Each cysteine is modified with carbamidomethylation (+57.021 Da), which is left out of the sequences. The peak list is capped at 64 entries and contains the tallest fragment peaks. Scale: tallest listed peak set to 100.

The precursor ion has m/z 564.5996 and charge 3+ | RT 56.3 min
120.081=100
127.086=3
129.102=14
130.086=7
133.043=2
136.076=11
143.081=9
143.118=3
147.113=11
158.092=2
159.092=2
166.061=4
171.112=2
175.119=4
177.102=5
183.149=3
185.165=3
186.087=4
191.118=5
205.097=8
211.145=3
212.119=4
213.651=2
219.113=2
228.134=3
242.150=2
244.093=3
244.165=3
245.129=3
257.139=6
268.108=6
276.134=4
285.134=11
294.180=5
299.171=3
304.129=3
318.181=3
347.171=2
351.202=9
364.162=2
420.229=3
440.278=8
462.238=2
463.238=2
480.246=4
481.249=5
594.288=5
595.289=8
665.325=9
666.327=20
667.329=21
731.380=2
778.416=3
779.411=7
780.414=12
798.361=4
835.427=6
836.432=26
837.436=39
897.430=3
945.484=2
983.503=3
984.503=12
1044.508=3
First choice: FHPEHFVCAFCLK - 99%
Modified residues: only the fixed ones
Chemical formula: C79H110N20O18S2
Theoretical neutral mass: 1690.7748 Da
Error: +1.3 ppm
Explained intensity: 34%
Protein match: LIM zinc-binding domain-containing protein (DPMN_008445, A0A9D4MW54)
Protein positions: 606-618
Order not shown by the fragments: F1-H2, P3-H5, C8-F10, C11-L12
Fragment annotation: imm(F) 120.081, y1-H2O 129.102, b2 285.134, y1 147.113, y1-NH3 130.086, a2 257.139, y6 798.361, y7 897.430, y8 1044.508, y3 420.229, imm(C(cam)) 133.043, int HPE 364.162

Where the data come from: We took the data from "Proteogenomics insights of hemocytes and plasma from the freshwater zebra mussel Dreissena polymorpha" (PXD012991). Sampled organism(s): Dreissena polymorpha. Protein cleavage by trypsin. MS instrument: Q Exactive.